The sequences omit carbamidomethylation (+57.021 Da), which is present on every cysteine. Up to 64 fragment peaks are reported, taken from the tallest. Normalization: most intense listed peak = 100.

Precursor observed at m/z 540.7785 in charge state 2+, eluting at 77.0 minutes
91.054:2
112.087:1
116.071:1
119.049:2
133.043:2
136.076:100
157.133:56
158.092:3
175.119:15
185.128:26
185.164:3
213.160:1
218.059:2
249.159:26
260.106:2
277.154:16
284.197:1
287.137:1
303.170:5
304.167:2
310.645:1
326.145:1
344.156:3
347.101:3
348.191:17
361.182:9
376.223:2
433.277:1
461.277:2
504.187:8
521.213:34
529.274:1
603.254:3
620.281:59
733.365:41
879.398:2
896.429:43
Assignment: ALYLVCGER
How sure: very high, 99%
Modifications: only the fixed ones; Chemical formula: C47H77N13O14S; Theoretical neutral mass: 1079.5434 Da; Precursor error: -0.8 ppm; Intensity explained: 97%; Measured neutral mass: 1079.542 Da; Order not shown by the fragments: A1-L2, G7-E8
Assigned peaks: imm R-NH3 (112.087), imm C(cam) (133.043), imm Y (136.076), a2 (157.133), y1-NH3 (158.092), y1 (175.119), b2 (185.128), internal-LV-CO (185.164), internal-LV (213.160), internal-CG (218.059), internal-LY-CO (249.159), internal-VC (260.106), internal-LY (277.154), y2-NH3 (287.137), y5 2+ (310.645), y3-NH3 (344.156), internal-CGE (347.101), b3 (348.191), y3 (361.182), internal-YLV (376.223), a4 (433.277), b4 (461.277), y4-NH3 (504.187), y4 (521.213), y5-NH3 (603.254), y5 (620.281), y6 (733.365), y7-NH3 (879.398), y7 (896.429)

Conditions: The analysed material came from Homo sapiens. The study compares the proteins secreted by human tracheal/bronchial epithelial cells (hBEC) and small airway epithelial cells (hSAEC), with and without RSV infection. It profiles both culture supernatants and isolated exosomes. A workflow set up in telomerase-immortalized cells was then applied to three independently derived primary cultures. Fragmentation type: HCD.